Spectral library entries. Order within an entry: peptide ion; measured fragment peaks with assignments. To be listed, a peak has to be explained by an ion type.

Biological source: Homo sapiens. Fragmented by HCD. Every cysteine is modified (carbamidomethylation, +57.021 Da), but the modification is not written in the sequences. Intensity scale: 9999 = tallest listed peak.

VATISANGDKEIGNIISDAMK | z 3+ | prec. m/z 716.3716
mz 881.935 rel_int 9999 id y17^2
mz 171.113 rel_int 5703 id b2
mz 187.144 rel_int 4841 id internal TI-28
mz 143.118 rel_int 4768 id a2
mz 272.160 rel_int 4460 id b3
mz 664.333 rel_int 4167 id y6
mz 551.249 rel_int 4087 id y5
mz 948.482 rel_int 4065 id y9
mz 989.002 rel_int 3911 id y19^2
mz 254.150 rel_int 3493 id b3-18
mz 129.102 rel_int 3059 id y1-18
mz 147.113 rel_int 2988 id y1
mz 341.219 rel_int 2418 id internal NII
mz 938.478 rel_int 2082 id y18^2
mz 349.190 rel_int 2066 id y3
mz 802.902 rel_int 1887 id y15^2
mz 1061.566 rel_int 1872 id y10
mz 838.419 rel_int 1752 id y16^2
mz 278.153 rel_int 1623 id y2
mz 215.139 rel_int 1595 id internal TI
mz 1024.521 rel_int 1374 id y20^2
mz 201.124 rel_int 1327 id internal IS
mz 130.086 rel_int 1296 id y1-17
mz 777.418 rel_int 1235 id y7
mz 1190.614 rel_int 1193 id y11
mz 873.424 rel_int 1175 id y17-17^2
mz 200.139 rel_int 1112 id internal NI-28
mz 228.135 rel_int 1108 id internal NI
mz 197.129 rel_int 1089 id internal TI-18
mz 173.092 rel_int 1053 id internal AT
mz 464.217 rel_int 1005 id y4
mz 367.234 rel_int 980 id b4-18
mz 980.496 rel_int 933 id y19-17^2
mz 1086.541 rel_int 845 id b11
mz 872.930 rel_int 834 id y17-18^2
mz 891.461 rel_int 793 id y8
mz 1016.010 rel_int 784 id y20-17^2
Confidence in the match: 99%